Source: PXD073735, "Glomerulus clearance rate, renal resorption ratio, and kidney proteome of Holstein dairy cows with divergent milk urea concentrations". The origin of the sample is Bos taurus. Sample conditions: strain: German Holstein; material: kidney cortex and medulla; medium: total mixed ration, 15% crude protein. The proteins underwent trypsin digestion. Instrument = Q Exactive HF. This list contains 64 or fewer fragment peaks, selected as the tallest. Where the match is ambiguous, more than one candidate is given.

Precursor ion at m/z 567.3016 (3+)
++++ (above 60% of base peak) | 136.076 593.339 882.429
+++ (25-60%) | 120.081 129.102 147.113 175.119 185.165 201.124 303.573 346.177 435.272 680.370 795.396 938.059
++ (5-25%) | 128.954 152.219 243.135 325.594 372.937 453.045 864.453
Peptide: YSLVLELSDSGTFLR
Certainty: probable, 90%
Other contenders: none in contention
Calculated monoisotopic mass: 1698.8829 Da
Mass error: +0.1 ppm
Bond coverage: 6 of 14
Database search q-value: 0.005
Precursor neutral mass: 1698.883 Da
Marked peaks:
Imm-F	120.08
Imm-Y	136.08
y1	175.12
internal SL	201.12
internal LE	243.14
b3-H2O	346.18
y3	435.27
y5	593.34
y6	680.37
y7	795.40
y8	882.43